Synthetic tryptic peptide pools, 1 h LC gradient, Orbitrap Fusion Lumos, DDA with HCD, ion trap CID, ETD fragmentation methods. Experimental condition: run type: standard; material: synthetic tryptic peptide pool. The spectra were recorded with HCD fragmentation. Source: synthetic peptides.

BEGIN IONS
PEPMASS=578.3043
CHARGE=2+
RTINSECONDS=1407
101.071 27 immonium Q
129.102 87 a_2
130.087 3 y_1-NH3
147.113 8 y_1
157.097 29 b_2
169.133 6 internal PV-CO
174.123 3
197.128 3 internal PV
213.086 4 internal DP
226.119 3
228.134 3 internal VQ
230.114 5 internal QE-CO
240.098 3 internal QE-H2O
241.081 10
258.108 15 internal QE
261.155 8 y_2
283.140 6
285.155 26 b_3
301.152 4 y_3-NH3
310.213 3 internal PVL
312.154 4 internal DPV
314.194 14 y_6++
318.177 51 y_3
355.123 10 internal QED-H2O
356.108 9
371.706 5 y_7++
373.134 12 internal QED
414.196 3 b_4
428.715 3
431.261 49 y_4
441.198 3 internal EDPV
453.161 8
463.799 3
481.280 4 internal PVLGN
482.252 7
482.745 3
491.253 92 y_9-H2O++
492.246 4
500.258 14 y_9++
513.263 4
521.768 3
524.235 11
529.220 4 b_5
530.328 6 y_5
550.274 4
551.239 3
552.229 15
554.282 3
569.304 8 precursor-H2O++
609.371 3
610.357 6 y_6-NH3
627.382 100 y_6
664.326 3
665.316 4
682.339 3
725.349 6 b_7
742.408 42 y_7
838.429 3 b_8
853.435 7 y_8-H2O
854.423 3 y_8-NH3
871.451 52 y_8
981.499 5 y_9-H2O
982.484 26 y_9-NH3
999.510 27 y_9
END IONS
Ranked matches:
1. GVQEDPVLGNK: 99%
PTMs: none
Calculated monoisotopic mass: 1154.5932 Da
Precursor mass error: +0.8 ppm
Backbone bonds with an ion: 9 of 10
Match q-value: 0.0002
Measured neutral mass: 1154.594 Da